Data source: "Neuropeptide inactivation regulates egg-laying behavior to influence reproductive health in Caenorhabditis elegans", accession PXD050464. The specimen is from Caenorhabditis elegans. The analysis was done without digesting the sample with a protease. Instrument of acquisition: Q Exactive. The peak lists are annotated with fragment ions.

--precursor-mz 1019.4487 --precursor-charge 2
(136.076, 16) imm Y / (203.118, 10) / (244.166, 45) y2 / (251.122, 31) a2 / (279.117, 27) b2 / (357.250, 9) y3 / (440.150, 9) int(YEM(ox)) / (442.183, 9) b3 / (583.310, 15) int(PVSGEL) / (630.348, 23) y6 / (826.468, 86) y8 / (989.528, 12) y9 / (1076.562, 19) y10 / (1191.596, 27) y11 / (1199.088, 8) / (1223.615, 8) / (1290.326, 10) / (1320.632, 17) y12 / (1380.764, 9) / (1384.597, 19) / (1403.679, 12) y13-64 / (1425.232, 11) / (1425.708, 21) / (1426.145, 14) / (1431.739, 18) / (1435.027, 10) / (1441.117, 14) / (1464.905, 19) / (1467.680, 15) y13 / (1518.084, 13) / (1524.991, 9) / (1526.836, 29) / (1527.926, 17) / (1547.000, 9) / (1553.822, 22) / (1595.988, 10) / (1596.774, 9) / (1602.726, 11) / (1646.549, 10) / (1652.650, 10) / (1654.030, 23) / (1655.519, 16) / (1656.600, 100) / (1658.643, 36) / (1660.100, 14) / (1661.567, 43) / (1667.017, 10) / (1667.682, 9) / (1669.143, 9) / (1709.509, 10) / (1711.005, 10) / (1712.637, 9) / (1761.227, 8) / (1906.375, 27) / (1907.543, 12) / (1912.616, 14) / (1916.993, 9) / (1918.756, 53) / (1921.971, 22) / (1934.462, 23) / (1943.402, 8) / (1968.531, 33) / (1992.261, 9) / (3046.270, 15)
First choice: FMYEM(ox)EDSYPVSGELPK
Confidence: 99%
Formula: C91H132N18O31S2
Explained intensity: 31%
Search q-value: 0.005
Protein: Neuropeptide-Like Protein (nlp-50, Q20295)
Residues: 19-35
Protein's organism: Caenorhabditis elegans
Order not fixed by the main ion series: F1-M2, P10-V11, S12-E14, P16-K17